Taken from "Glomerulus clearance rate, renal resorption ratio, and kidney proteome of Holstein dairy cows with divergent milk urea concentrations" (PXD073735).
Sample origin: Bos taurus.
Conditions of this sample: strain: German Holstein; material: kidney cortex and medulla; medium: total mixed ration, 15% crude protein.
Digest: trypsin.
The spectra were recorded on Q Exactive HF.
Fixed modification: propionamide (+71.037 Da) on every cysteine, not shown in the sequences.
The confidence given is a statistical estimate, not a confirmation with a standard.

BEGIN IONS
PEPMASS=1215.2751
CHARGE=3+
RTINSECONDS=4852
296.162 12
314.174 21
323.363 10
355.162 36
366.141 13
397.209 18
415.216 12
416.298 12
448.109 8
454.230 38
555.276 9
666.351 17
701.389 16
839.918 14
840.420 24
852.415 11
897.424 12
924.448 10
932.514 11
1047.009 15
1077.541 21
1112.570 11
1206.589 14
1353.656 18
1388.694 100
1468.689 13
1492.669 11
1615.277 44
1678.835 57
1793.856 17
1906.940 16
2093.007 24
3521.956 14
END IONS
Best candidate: EIATPQEVPAESVTVWIDPLDATQEYTEDLRK (confidence 90%)
Calculated monoisotopic mass: 3642.7941 Da | Error: +2.6 ppm | Intensity explained: 74% | Bond coverage: 10 of 31 | Organism: Bos taurus
Peak labels: {"b3-H2O": 296.162, "b3": 314.174, "int. PQE": 355.162, "b4-H2O": 397.209, "b4": 415.216, "y3": 416.298, "y7-NH3(2+)": 454.230, "y14(2+)": 839.918, "y14(2+) iso1": 840.420, "y15(2+)": 897.424, "y17(2+)": 1047.009, "y11": 1353.656, "y24(2+)": 1388.694, "y12": 1468.689, "y28(2+)": 1615.277, "y14": 1678.835, "y15": 1793.856, "y16": 1906.940, "y17": 2093.007}